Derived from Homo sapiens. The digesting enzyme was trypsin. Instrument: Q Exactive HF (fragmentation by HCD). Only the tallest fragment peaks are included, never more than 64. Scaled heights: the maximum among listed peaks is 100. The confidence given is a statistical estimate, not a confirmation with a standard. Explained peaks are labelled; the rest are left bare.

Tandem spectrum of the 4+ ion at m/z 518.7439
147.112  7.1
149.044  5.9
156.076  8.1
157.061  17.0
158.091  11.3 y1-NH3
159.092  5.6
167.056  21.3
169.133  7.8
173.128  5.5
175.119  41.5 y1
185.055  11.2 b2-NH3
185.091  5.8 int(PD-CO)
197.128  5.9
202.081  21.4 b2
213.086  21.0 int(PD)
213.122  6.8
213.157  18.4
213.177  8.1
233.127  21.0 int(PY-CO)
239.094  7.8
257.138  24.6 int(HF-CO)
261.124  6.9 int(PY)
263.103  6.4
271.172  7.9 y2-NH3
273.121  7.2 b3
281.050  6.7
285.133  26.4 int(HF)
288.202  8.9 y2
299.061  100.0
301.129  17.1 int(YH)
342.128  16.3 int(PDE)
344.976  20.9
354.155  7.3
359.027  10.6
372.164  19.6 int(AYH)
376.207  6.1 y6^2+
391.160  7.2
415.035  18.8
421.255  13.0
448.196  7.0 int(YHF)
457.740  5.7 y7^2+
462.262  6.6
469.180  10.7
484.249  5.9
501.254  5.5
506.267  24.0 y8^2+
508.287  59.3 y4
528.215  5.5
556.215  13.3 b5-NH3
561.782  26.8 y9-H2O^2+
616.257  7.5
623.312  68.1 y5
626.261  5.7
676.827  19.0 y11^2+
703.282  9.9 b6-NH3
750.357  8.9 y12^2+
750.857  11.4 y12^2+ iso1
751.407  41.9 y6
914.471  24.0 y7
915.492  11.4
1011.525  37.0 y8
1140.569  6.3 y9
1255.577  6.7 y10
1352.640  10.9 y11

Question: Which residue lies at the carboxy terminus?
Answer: That is arginine (R).

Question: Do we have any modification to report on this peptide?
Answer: None.

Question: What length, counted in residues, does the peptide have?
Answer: 17 residues long.

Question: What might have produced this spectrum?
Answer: SNAYHFPDEPYKDGYIR [high]

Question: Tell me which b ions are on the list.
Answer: b2 and b3.